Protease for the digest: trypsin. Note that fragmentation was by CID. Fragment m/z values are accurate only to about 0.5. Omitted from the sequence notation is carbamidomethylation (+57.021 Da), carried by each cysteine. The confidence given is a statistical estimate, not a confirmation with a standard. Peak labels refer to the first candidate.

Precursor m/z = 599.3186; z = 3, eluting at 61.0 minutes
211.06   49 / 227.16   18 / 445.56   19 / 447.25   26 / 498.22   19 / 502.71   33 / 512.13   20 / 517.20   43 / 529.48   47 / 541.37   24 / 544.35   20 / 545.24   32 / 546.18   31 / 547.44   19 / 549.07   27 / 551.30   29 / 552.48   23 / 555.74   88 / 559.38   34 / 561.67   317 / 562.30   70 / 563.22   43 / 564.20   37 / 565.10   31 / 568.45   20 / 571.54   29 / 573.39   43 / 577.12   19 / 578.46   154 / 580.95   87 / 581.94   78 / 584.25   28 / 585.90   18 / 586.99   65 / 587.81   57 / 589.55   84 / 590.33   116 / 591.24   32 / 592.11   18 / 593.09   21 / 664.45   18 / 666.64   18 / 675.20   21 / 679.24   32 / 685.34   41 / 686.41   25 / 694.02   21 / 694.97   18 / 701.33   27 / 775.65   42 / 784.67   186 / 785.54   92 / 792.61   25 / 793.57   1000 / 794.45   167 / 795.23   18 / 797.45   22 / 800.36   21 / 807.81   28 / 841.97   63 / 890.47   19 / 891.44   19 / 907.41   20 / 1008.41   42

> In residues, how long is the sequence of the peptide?
Its length is 16 residues.

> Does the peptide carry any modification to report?
No, nothing to report.

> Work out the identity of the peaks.
211.06 = b2; 447.25 = y4; 502.71 = b9^2; 555.74 = y15-H2O^3; 559.38 = b10^2; 561.67 = y10^2 or y15^3; 578.46 = y5; 679.24 = y6; 784.67 = y14-H2O^2 or y14-NH3^2; 793.57 = y14^2; 841.97 = y15^2; 907.41 = y8; 1008.41 = y9

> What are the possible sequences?
LPPVMHITDLTMVNSK - 99%

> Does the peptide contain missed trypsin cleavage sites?
Missed cleavages: none.

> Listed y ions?
y4, y5, y6, y8, y9, y14 and y15.

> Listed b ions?
b2, b9 and b10.

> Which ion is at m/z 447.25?
The peak at m/z 447.25 belongs to y4, i.e. the last 4 residues (VNSK), charge 1+.